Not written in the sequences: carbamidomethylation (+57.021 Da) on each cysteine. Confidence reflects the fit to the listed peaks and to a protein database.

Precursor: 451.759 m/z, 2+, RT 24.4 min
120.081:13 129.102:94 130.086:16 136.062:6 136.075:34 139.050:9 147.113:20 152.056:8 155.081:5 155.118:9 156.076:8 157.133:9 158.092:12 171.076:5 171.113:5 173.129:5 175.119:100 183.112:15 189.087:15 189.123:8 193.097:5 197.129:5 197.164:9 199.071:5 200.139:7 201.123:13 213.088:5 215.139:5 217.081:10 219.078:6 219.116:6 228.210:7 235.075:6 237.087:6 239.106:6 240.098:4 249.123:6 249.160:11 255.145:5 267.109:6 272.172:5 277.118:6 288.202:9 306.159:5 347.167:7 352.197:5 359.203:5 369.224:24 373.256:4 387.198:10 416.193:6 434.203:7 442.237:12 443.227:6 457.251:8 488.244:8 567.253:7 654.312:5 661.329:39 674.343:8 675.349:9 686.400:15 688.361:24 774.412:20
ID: KIYEPPR
Conf.: 95%
Other possibilities: none
Mods: none | Calculated mass: 901.5022 Da | Share of listed intensity explained: 31% | Protein's organism: Homo sapiens | Order taken from the database: Y3-E4
Interpreted peaks: [(175.119, "y(1) +R"), (272.172, "y(2) +P"), (369.224, "y(3) +P"), (661.329, "y(5) +YE"), (774.412, "y(6) +I"), (158.092, "y(1)-NH3"), (255.145, "y(2)-NH3"), (352.197, "y(3)-NH3"), (136.075, "immonium Y")]

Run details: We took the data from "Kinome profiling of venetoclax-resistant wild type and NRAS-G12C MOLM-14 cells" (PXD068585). The specimen is from Homo sapiens. Conditions of this sample: strain: MOLM-14; material: cells; genotype: NRAS G12C; extract: multiplexed kinase inhibitor bead enrichment. Proteins were cut into peptides with trypsin. These are HCD spectra acquired on Q Exactive HF.